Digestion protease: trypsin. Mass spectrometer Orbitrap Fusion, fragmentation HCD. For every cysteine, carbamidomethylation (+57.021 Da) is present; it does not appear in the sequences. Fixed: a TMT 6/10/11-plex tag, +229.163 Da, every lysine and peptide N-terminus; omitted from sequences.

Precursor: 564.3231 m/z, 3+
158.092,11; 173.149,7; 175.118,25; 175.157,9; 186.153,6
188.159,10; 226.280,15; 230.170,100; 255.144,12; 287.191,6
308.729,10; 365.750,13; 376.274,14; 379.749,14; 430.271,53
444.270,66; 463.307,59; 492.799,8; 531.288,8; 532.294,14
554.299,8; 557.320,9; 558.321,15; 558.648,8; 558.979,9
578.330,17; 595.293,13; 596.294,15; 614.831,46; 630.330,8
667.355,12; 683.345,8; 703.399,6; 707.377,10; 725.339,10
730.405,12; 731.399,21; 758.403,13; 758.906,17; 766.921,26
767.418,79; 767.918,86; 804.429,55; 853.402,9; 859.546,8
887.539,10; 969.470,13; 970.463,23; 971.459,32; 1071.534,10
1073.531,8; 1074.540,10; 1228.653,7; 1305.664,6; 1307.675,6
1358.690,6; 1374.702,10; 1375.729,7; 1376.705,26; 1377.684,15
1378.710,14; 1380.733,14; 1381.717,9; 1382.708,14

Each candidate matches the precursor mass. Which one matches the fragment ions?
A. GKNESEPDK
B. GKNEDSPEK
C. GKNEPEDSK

Candidate C, GKNEPEDSK. Looking at matched b and y ions, we get 6 for A, 6 for B and 13 for C.

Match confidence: confident, 99%
Assignments: 376.27 [y1], 463.31 [y2], 578.33 [y3], 707.38 [y4], 804.43 [y5], 287.19 [b1], 379.75 [b3++], 887.54 [b4], 444.27 [b4++], 492.80 [b5++], 557.32 [b6++], 1228.65 [b7], 614.83 [b7++], 558.32 [precursor-H2O+++], 558.65 [precursor-NH3+++], 230.17 [intact tag], 558.98 [precursor-NH3+++ iso1]